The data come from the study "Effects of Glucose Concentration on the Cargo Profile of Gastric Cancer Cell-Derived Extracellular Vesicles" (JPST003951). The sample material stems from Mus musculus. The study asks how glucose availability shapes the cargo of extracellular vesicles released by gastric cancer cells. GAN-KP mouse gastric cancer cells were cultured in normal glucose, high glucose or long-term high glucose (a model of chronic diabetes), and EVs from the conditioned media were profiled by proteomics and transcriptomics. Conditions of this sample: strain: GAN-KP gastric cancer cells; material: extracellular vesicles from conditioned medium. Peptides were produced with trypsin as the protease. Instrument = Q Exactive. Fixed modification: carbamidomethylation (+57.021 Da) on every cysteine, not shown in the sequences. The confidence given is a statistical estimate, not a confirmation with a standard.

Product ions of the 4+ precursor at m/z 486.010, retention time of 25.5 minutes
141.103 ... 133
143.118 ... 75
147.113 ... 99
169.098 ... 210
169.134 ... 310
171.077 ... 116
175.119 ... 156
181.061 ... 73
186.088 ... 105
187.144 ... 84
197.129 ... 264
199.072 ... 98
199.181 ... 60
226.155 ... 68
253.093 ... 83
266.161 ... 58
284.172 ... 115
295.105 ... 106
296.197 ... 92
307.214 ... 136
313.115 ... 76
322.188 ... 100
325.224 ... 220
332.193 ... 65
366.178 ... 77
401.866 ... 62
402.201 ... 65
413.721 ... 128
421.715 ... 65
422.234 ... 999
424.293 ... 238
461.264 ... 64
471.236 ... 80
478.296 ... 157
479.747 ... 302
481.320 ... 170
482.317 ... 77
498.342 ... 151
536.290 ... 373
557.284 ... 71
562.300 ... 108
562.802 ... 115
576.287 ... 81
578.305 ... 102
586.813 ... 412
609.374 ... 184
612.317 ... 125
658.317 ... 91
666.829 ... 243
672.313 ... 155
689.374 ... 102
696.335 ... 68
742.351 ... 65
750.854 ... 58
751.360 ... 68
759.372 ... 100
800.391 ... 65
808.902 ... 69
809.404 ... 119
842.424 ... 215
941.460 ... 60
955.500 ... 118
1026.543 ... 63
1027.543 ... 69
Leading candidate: KPVVGQCTIDHLDRFR
Confidence: very strong, 99%
Mods: only the fixed ones; Formula: C84H137N27O24S; Monoisotopic mass: 1940.0050 Da; Intensity explained: 63%; Protein match: Myoferlin (Myof, Q69ZN7); Position in protein: 1373-1388; Species: Mus musculus; Measured neutral mass: 1940.011 Da; Order taken from the database: K1-P2, G5-Q6, H11-R14
Peak annotations: 169.13 [internal PV-CO], 175.12 [y1], 186.09 [internal GQ], 197.13 [internal PV], 226.16 [b2], 253.09 [internal DH], 296.20 [internal PVV], 307.21 [b3-H2O], 322.19 [y2], 325.22 [b3], 366.18 [internal IDH], 413.72 [y6-NH3++], 422.23 [y6++], 424.29 [b4], 461.26 [y3-NH3], 471.24 [y7-NH3++], 479.75 [y7++], 536.29 [y8++], 576.29 [y4-NH3], 578.31 [y9-NH3++], 586.81 [y9++], 609.37 [b6], 658.32 [y10-NH3++], 666.83 [y10++], 689.37 [y5-NH3], 750.85 [y12-NH3++], 751.36 [y12-NH3++ isotope], 759.37 [y12++], 800.39 [y13-NH3++], 808.90 [y13++], 809.40 [y13++ isotope], 941.46 [y7-NH3]